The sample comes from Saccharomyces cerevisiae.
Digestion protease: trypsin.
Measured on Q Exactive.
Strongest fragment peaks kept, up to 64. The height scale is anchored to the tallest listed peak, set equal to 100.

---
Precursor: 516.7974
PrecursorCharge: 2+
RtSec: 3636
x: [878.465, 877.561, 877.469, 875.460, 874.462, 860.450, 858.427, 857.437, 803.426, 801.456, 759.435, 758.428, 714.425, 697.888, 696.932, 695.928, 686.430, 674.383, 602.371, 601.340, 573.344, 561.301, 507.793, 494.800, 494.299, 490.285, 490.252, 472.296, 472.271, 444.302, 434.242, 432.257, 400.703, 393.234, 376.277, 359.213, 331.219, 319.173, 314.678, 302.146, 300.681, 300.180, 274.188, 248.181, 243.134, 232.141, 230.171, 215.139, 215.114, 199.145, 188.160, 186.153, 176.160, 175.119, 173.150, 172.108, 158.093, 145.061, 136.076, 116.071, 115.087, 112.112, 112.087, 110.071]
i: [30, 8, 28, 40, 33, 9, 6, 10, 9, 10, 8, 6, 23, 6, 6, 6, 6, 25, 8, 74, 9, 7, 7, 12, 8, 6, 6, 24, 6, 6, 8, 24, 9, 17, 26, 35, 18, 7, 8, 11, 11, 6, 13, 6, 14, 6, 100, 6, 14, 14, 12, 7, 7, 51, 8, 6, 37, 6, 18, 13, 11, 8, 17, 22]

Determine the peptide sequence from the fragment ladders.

The precursor is at m/z 516.7974, its charge is 2+, and its neutral mass is 1031.580 Da.

y series, read from the C-terminus, beginning at water plus a proton (19.018):
y1 175.119: +156.101 = R
y2 232.141: +57.022 = G
y3 319.173: +87.032 = S
y4 432.257: +113.084 = L/I
y5 561.301: +129.044 = E
y6 674.383: +113.082 = L/I
Last y ion to whole peptide (MH+): 358.20 = E with the terminal +229.16

b fragments, read from the N-terminus, starting with one proton (1.007):
b1 359.213: +358.206 = E with the terminal +229.16
b2 472.296: +113.083 = L/I
b3 601.340: +129.044 = E
b4 714.425: +113.085 = L/I
b5 801.456: +87.031 = S
Spacing between the final b ion and MH+ minus water: 213.12 = a gap (could be G + R, or N + V, in either order)

So the match is [+229.1629]-ELELSGR, and its mass works out to 1031.581 Da. Note that the steps do not separate L from I.

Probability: 99%
Peak annotations: Imm-R-17 112.087, y1-17 158.093, y1 175.119, y2-17 215.114, intact tag 230.171, y2 232.141, y3-17 302.146, y3 319.173, a1 331.219, b1 359.213, y4 432.257, a2 444.302, b2 472.296, prec-18^2 507.793, y5 561.301, a3 573.344, b3 601.340, y6 674.383, a4 686.430, b4 714.425, b5 801.456